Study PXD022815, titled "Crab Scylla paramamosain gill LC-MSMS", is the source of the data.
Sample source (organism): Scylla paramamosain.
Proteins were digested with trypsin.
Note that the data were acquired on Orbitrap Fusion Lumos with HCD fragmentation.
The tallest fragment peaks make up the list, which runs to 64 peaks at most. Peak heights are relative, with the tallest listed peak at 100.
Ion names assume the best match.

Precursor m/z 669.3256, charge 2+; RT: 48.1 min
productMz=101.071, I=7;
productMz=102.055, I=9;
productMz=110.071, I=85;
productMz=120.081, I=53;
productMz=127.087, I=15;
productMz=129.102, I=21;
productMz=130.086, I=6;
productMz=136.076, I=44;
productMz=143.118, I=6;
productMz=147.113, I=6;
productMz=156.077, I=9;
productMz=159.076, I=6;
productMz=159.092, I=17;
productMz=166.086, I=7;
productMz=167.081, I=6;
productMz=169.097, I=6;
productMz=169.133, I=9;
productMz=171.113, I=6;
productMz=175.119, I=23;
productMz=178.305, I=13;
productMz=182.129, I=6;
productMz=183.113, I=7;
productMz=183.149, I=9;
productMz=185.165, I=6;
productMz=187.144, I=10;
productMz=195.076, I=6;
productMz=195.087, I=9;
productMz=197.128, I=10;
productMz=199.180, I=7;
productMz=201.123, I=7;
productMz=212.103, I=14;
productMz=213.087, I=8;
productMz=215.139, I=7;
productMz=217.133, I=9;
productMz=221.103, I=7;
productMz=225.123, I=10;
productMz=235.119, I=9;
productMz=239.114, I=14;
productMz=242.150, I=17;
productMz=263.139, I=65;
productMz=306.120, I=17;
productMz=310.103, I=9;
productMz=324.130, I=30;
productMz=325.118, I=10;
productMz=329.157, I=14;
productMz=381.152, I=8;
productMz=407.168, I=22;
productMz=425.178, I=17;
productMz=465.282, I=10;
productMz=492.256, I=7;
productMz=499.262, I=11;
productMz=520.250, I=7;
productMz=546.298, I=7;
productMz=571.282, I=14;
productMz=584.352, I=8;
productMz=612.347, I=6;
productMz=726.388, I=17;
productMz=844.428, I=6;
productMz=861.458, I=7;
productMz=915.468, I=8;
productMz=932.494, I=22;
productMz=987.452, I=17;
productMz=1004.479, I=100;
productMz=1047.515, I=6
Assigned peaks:
mz,ion
166.09,y1
263.14,y2
329.16,b3
499.26,b5
612.35,b6
726.39,b7
1004.48,b9
987.45,b9-NH3
584.35,a6
120.08,Imm-F
136.08,Imm-Y
First choice: RGDIGLNYDAPF - high, 99%
PTMs: none
Calculated mass: 1336.6412 Da
Precursor mass error: -3.4 ppm
Intensity explained: 35%
Cleavages seen: 7 of 11
Protein: protein-glutamine gamma-glutamyltransferase (O3P69_015979, A0AAW0T978)
Protein's organism: Scylla paramamosain
Precursor neutral mass: 1336.637 Da
Cleavage: one end was not made by the enzyme
Stretches of unproven order: R1-D3, I4-G5, Y8-D9